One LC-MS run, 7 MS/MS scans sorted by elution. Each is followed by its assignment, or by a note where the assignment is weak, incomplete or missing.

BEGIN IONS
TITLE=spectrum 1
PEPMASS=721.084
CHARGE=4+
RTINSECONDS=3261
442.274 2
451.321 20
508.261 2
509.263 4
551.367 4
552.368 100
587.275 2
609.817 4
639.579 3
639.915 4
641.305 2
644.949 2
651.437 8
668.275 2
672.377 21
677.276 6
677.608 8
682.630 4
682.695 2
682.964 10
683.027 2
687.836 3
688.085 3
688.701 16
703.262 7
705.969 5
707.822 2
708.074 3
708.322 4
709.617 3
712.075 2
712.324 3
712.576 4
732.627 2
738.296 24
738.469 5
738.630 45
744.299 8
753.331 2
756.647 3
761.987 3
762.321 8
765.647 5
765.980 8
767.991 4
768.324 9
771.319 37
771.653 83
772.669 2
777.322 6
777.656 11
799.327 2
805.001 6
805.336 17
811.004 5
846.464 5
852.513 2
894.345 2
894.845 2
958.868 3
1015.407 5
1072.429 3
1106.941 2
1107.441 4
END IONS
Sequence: (+304.21)-HHYSNM(+15.99)YHDS(+79.97)DELNSVTK(+304.21) - 0.55 or (+304.21)-HHY(+79.97)SNM(+15.99)YHDSDELNSVTK(+304.21) - 0.25 or (+304.21)-HHYSNM(+15.99)Y(+79.97)HDSDELNSVTK(+304.21) - 0.15
Matched peaks under the best match: b1 442.274, y1 451.321, y2 552.368, b12(3+) 639.579, b12(3+) iso1 639.915, y3 651.437, b13(3+) 677.276, b13(3+) iso1 677.608, y4 738.469, b15(3+) 744.299, b9(2+) 753.331, b16(3+) 777.322, b16(3+) iso1 777.656, b17(3+) 811.004, y5 852.513, b11(2+) 894.345, b11(2+) iso1 894.845, b12(2+) 958.868, b13(2+) 1015.407, b14(2+) 1072.429, b15-18(2+) 1106.941, b15-17(2+) 1107.441

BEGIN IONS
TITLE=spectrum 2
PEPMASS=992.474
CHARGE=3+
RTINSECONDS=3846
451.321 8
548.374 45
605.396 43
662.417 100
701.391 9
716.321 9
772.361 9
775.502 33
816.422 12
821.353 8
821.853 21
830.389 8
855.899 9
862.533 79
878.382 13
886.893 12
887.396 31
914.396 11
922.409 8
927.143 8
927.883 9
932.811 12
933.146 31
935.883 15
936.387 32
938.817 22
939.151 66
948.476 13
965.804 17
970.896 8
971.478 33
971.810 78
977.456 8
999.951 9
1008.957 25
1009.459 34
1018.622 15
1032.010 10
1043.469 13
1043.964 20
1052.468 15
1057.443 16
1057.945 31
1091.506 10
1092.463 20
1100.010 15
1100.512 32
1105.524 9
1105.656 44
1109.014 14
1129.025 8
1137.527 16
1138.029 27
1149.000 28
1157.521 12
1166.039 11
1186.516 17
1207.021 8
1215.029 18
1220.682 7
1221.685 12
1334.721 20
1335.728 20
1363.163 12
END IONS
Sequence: (+304.21)-NVNS(+79.97)DHM(+15.99)ESNINDSGVSLGGPK(+304.21) - 0.95 or (+304.21)-NVNSDHM(+15.99)ES(+79.97)NINDSGVSLGGPK(+304.21) - 0.05
Matched peaks under the best match: y1 451.321, y2 548.374, y3 605.396, y4 662.417, b4-98 701.391, b11-98(2+) 772.361, y5 775.502, b5-98 816.422, b11(2+) 821.353, y6 862.533, b13-98(2+) 886.893, b5 914.396, b13(2+) 935.883, b13(2+) iso1 936.387, b14-17(2+) 970.896, y8 1018.622, b16(2+) 1057.443, b16(2+) iso1 1057.945, b7-98 1100.512, y9 1105.656, b18-17(2+) 1149.000, y10 1220.682, y11 1334.721, y11 iso1 1335.728

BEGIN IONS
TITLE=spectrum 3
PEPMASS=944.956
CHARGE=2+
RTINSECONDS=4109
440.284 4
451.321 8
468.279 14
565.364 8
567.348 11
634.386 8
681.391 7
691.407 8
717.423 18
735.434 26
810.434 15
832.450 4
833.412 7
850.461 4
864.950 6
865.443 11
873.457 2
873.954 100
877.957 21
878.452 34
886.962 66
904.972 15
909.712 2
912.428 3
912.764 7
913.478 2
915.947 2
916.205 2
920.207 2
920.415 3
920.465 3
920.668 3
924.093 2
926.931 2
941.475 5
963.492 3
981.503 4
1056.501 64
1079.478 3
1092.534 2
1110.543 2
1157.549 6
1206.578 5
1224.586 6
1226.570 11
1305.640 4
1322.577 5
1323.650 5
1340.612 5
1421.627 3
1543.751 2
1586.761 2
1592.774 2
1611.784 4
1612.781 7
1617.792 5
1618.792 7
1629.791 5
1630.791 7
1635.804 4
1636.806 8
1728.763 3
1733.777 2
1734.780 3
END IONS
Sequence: (+304.21)-YVNEMDTS(+79.97)NK(+304.21) - 0.99
Matched peaks: a1 440.284, y1 451.321, b1 468.279, y2 565.364, b2 567.348, y3-98 634.386, b3 681.391, y4-98 735.434, b4 810.434, y4 833.412, y5-98 850.461, a5 913.478, b5 941.475, y6-98 981.503, b6 1056.501, y6 1079.478, y7-98 1110.543, b7 1157.549, y8-98 1224.586, b8-98 1226.570, y8 1322.577, y9-98 1323.650, b9-98 1340.612, y9 1421.627

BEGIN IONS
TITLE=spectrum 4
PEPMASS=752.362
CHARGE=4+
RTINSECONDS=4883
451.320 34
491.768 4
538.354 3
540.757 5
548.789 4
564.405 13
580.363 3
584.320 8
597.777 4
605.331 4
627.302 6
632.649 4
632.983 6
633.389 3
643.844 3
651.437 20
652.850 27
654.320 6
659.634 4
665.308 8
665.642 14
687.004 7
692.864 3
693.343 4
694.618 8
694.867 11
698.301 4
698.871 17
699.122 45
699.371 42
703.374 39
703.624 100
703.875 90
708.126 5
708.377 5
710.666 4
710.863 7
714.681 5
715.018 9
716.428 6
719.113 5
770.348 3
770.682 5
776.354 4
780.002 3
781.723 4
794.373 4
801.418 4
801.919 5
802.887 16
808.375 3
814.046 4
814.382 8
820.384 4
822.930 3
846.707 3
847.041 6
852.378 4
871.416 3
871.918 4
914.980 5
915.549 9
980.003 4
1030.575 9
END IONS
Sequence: (+304.21)-LTNT(+79.97)HENLLS(+79.97)DHHDYTSLK(+304.21) - 0.95
Matched peaks: y1 451.320, b6-98(2+) 491.768, b6(2+) 540.757, b7-98(2+) 548.789, y2 564.405, y7(2+) 584.320, b7(2+) 597.777, b8-98(2+) 605.331, b3 633.389, y8-18(2+) 643.844, y3 651.437, y8(2+) 652.850, b8(2+) 654.320, b9(2+) 710.863, b4-98 716.428, y11-98(2+) 801.418, y11-98(2+) iso1 801.919, b11-98(2+) 802.887, b12-98(2+) 871.416, b12-98(2+) iso1 871.918, y13-98(2+) 914.980, y5 915.549, y6 1030.575

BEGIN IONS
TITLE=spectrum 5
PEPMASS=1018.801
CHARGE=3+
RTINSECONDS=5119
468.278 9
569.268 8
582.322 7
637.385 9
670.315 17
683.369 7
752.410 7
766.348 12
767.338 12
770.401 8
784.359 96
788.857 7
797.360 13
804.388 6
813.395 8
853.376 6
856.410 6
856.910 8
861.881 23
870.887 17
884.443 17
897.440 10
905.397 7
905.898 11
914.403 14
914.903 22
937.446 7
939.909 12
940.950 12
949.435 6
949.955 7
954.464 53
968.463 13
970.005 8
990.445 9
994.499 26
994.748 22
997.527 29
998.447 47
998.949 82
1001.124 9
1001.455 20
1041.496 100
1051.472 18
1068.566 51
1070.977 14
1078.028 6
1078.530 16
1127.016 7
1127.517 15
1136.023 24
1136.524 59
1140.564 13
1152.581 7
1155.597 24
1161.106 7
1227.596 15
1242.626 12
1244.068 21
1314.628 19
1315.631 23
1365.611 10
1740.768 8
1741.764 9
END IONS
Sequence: (+304.21)-YNTSNLASSS(+79.97)TTESSVSGLNTNEAHV - 0.50 or (+304.21)-YNTSNLASSST(+79.97)TESSVSGLNTNEAHV - 0.30 or (+304.21)-YNTSNLASSSTT(+79.97)ESSVSGLNTNEAHV - 0.15
Matched peaks under the best match: b1 468.278, y5 569.268, b2 582.322, y6 670.315, b3 683.369, y7-18 766.348, y7-17 767.338, b4 770.401, y7 784.359, b5 884.443, y8 897.440, y9-17 937.446, y9 954.464, b6 997.527, y10 1041.496, b7 1068.566, y11 1140.564, b8 1155.597, y12 1227.596, b9 1242.626, y13 1314.628, y13 iso1 1315.631, b13 1740.768, b13 iso1 1741.764

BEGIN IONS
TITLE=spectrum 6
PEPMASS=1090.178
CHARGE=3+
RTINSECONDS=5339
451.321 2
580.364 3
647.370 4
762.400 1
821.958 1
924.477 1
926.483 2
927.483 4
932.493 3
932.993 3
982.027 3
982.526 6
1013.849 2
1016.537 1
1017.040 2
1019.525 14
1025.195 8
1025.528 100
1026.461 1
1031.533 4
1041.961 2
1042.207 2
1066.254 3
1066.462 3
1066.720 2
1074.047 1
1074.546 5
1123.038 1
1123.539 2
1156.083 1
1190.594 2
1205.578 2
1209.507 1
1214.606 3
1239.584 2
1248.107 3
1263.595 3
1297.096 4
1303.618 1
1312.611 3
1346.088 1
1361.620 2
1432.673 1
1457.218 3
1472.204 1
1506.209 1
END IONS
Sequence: (+304.21)-NLDNYTYNEK(+304.21)VS(+79.97)DYS(+79.97)NEK(+304.21) - 0.85 or (+304.21)-NLDNYTYNEK(+304.21)VS(+79.97)DY(+79.97)SNEK(+304.21) - 0.10
Matched peaks under the best match: y1 451.321, y2 580.364, b3 647.370, b5 924.477, b10(2+) 932.493, b10(2+) iso1 932.993, b11(2+) 982.027, b12-98(2+) 1016.537, b12-98(2+) iso1 1017.040, b6 1025.528, b13-98(2+) 1074.047, b13(2+) 1123.038, b13(2+) iso1 1123.539, y14-98(2+) 1205.578

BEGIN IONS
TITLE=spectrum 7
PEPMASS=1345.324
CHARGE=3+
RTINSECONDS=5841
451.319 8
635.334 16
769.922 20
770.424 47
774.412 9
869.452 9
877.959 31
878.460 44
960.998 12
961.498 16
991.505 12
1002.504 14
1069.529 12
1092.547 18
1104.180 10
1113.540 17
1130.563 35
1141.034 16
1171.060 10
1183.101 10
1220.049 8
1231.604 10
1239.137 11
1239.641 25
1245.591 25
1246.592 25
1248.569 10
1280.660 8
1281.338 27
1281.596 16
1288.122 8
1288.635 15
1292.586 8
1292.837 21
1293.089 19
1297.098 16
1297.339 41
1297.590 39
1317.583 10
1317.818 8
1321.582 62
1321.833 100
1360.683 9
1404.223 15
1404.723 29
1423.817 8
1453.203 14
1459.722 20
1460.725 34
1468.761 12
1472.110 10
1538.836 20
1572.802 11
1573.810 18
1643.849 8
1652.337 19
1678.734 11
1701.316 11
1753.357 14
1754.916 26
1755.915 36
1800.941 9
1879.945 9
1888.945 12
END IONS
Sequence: (+304.21)-QSDNEIK(+304.21)DSEPS(+79.97)SENLLTLDQNNYC(+57.02)K(+304.21) - 0.85 or (+304.21)-QSDNEIK(+304.21)DSEPSS(+79.97)ENLLTLDQNNYC(+57.02)K(+304.21) - 0.15
Matched peaks under the best match: y1 451.319, b3 635.334, b8(2+) 769.922, y3 774.412, b10-17(2+) 869.452, b10(2+) 877.959, b10(2+) iso1 878.460, b12-98(2+) 960.998, b12-98(2+) iso1 961.498, b6 991.505, y5 1002.504, y6-17 1113.540, y6 1130.563, b17-98(2+) 1239.137, b17-98(2+) iso1 1239.641, y7 1245.591, y7 iso1 1246.592, y18(2+) 1248.569, b17(2+) 1288.122, b7 1423.817, y9 1459.722, y9 iso1 1460.725, b8 1538.836, y10 1572.802, y10 iso1 1573.810, b10 1754.916, b10 iso1 1755.915

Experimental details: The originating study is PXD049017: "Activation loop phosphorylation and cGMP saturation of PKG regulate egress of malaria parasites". The biological source of the sample is Plasmodium falciparum 3D7. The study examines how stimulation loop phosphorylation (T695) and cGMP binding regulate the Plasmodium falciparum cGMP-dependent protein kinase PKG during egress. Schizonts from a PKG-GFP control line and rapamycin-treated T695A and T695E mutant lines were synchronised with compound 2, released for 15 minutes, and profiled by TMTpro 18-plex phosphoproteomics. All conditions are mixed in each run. Conditions of this sample: strain: 3D7; material: schizonts; treatment: compound 2 for 2 h then washout for 15 min; extract: phosphopeptides (SMOAC TiO2 and Fe-NTA), high pH reversed-phase fraction; tmt mix: PKG-GFP control, pkg T695A and pkg T695E lines (rapamycin treated), 3 biological x 2 technical replicates; fraction: 4. Proteolytic enzyme: trypsin. Data were collected with CID fragmentation on Orbitrap Eclipse.